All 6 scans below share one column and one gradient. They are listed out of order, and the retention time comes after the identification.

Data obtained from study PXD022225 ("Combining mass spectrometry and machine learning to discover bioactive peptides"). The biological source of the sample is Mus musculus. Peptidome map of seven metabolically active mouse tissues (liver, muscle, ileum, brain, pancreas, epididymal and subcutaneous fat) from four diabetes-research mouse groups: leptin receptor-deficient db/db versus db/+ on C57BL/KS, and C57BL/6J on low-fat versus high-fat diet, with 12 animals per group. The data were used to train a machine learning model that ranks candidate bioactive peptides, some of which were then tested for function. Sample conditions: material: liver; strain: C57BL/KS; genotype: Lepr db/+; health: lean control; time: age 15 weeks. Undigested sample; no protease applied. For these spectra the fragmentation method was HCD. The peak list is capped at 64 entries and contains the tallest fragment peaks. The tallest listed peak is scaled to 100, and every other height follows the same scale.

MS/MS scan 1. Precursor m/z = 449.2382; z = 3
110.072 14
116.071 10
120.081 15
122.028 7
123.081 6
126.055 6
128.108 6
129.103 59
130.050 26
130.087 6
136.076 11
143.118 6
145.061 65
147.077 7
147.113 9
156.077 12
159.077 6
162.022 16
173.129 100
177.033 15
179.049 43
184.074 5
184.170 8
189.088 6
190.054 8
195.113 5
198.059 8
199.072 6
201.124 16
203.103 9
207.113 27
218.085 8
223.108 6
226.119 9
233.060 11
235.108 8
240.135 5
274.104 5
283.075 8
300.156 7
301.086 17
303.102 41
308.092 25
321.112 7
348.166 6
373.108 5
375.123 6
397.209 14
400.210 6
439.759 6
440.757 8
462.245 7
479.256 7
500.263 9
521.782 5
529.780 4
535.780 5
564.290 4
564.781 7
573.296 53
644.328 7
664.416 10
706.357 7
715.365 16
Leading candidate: TVSTNKAQRHFG 0.99
Annotation: 223.108 y2, 644.328 y5, 715.365 y6, 479.256 y8++, 529.780 y9++, 573.296 y10++, 201.124 b2, 564.290 y10-H2O++, 564.781 y10-NH3++, 173.129 a2, 110.072 imm. H, 120.081 imm. F
Elution time: 8.4 minutes

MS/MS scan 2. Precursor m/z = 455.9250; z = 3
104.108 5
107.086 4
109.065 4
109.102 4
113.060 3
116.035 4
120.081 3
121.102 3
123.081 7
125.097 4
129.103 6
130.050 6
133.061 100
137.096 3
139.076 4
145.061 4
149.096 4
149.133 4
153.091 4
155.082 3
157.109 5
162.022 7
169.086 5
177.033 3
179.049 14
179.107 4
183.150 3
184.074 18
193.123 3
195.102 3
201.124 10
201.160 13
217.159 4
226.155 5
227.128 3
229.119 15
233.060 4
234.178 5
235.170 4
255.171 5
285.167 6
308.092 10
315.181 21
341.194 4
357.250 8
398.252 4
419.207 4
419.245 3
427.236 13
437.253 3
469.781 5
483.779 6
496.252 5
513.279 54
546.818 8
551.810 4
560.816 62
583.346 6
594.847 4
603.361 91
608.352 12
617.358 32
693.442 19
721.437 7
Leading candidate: RQLDPSRLPGIN 0.99
Annotation: 133.061 y1, 285.167 b2, 398.252 b3, 513.279 b4, 427.236 b7++, 483.779 b8++, 560.816 b10++, 617.358 b11++, 116.035 y1-NH3, 229.119 y2-NH3, 496.252 b4-NH3, 551.810 b10-H2O++, 608.352 b11-H2O++, 155.082 internal PG, 341.194 internal PSR
Elution time: 81.8 minutes

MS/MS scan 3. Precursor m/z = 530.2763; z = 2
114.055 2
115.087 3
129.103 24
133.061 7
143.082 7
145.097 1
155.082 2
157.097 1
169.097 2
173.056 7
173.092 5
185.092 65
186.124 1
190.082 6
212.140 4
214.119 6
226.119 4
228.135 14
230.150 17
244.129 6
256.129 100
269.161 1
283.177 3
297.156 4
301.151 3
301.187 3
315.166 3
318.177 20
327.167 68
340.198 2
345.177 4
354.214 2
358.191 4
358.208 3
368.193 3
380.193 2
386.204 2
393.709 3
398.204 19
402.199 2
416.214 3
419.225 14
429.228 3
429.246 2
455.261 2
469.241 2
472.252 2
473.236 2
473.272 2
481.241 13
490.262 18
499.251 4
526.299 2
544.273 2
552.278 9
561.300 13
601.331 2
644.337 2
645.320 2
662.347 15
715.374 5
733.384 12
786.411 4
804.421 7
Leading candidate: [Acetyl]-AAAAATAATKGN 0.99
Annotation: 133.061 y1, 190.082 y2, 318.177 y3, 419.225 y4, 490.262 y5, 561.300 y6, 662.347 y7, 733.384 y8, 804.421 y9, 114.055 b1, 185.092 b2, 256.129 b3, 327.167 b4, 398.204 b5, 499.251 b6, 173.056 y2-NH3, 301.151 y3-NH3, 402.199 y4-NH3, 472.252 y5-H2O, 473.236 y5-NH3, 544.273 y6-NH3, 644.337 y7-H2O, 645.320 y7-NH3, 715.374 y8-H2O, 358.191 y8-H2O++, 786.411 y9-H2O, 393.709 y9-H2O++, 429.228 y10-H2O++, 380.193 b5-H2O, 481.241 b6-H2O, 552.278 b7-H2O, 157.097 a2, 228.135 a3, 115.087 internal AA-CO, 143.082 internal AA, 145.097 internal AT-CO, 155.082 internal AT-H2O, 173.092 internal AT, 186.124 internal KG, 212.140 internal TK-H2O, 214.119 internal AAA, 226.119 internal AAT-H2O, 230.150 internal TK, 244.129 internal AAT, 283.177 internal ATK-H2O, 301.187 internal ATK, 315.166 internal AAAT, 345.177 internal TAAT, 358.208 internal ATKG
Elution time: 21.6 minutes

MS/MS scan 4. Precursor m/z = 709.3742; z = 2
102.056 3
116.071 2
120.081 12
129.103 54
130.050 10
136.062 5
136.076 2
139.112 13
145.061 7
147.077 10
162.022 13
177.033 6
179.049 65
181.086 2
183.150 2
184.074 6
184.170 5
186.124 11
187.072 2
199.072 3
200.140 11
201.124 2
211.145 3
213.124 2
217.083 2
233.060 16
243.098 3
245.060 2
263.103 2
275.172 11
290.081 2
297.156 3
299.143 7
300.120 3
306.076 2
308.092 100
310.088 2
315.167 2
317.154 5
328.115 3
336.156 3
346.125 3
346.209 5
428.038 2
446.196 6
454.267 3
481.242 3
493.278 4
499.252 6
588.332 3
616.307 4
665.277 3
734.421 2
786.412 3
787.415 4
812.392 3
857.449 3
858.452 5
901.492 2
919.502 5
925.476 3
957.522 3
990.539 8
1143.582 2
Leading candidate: [Acetyl]-AEGKAGGAAGLFAKQ 0.99
Annotation: 147.077 y1, 275.172 y2, 346.209 y3, 493.278 y4, 734.421 y7, 919.502 y10, 990.539 y11, 588.332 y13++, 243.098 b2, 300.120 b3, 499.252 b5, 812.392 b10, 925.476 b11, 1143.582 b13, 130.050 y1-NH3, 481.242 b5-H2O, 102.056 imm. E, 120.081 imm. F
Elution time: 38.2 minutes

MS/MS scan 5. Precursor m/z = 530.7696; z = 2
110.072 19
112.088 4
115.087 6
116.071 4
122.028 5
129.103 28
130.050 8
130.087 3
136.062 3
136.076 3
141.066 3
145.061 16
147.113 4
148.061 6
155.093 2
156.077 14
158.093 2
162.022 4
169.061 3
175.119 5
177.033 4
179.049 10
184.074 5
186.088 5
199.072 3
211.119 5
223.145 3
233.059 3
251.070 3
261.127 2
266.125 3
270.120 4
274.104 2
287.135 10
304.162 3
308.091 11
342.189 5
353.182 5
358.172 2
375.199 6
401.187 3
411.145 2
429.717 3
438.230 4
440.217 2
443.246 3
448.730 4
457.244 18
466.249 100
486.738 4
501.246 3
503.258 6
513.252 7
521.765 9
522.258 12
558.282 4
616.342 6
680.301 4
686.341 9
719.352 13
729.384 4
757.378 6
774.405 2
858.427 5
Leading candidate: ANRCLQARE 0.99
Annotation: 148.061 y1, 304.162 y2, 375.199 y3, 503.258 y4, 616.342 y5, 719.352 y6, 438.230 y7++, 186.088 b2, 342.189 b3, 558.282 b5, 686.341 b6, 757.378 b7, 457.244 b8++, 130.050 y1-H2O, 287.135 y2-NH3, 358.172 y3-NH3, 858.427 y7-NH3, 429.717 y7-NH3++, 486.738 y8-NH3++, 169.061 b2-NH3, 448.730 b8-NH3++, 158.093 a2, 729.384 a7, 521.765 prec-H2O++, 522.258 prec-NH3++, 112.088 imm. R-NH3
Elution time: 8.1 minutes

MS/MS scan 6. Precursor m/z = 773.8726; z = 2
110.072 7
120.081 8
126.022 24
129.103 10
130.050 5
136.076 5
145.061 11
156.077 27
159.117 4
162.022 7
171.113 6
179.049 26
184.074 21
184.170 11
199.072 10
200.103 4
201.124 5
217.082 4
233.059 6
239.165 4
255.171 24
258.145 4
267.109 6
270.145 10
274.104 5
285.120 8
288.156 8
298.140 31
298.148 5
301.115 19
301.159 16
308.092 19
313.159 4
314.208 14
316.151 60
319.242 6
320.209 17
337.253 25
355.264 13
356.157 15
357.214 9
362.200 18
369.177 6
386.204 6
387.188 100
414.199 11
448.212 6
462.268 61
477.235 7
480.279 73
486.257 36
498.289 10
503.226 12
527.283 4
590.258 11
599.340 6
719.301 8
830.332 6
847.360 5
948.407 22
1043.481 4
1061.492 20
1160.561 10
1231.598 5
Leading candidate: [Acetyl]-SSVAVLTQESFAEH 0.99
Annotation: 156.077 y1, 285.120 y2, 356.157 y3, 503.226 y4, 590.258 y5, 719.301 y6, 847.360 y7, 948.407 y8, 1061.492 y9, 1160.561 y10, 1231.598 y11, 130.050 b1, 217.082 b2, 316.151 b3, 387.188 b4, 486.257 b5, 599.340 b6, 267.109 y2-H2O, 830.332 y7-NH3, 1043.481 y9-H2O, 199.072 b2-H2O, 298.140 b3-H2O, 369.177 b4-H2O, 288.156 a3, 171.113 internal VA, 258.145 internal SVA, 314.208 internal VLT, 357.214 internal SVAV, 110.072 imm. H, 120.081 imm. F
Elution time: 85.6 minutes